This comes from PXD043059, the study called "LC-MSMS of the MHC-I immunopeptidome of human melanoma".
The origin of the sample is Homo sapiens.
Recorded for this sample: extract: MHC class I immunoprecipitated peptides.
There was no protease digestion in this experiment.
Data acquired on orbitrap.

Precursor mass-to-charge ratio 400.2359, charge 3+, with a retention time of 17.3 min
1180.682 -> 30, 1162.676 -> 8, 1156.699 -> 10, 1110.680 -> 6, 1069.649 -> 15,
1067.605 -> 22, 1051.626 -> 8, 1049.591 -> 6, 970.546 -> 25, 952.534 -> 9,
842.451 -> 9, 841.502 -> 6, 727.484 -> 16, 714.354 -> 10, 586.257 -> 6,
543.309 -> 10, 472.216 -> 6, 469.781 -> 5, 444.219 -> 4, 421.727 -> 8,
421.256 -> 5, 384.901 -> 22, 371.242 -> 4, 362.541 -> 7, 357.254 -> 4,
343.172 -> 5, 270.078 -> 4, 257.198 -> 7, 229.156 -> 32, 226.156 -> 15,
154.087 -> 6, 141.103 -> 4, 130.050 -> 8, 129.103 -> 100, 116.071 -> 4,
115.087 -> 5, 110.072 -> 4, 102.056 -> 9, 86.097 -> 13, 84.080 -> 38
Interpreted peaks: 229.156 y2, 357.254 y3, 727.484 y7, 1069.649 y10, 130.050 b1, 343.172 b3, 472.216 b4, 586.257 b6, 714.354 b7, 842.451 b8, 421.727 b8^2, 970.546 b9, 1067.605 b10, 952.534 b9-H2O, 1049.591 b10-H2O, 102.056 a1, 444.219 a4, 226.156 KP internal, 257.198 KK internal, 371.242 GGKK internal, 84.080 imm(K-NH3), 86.097 imm(L/I)
Call: (+42.01)-SGREGGKKKPL (confidence 0.99)
Modified residues: acetylation on the N-terminus | Elemental formula: C51H91N17O16 | Monoisotopic mass: 1197.6830 Da | Precursor error: +2.4 ppm | Explained intensity: 52% | Bond coverage: 8 of 10 | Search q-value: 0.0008 | Residues the ladder does not order: G2-R3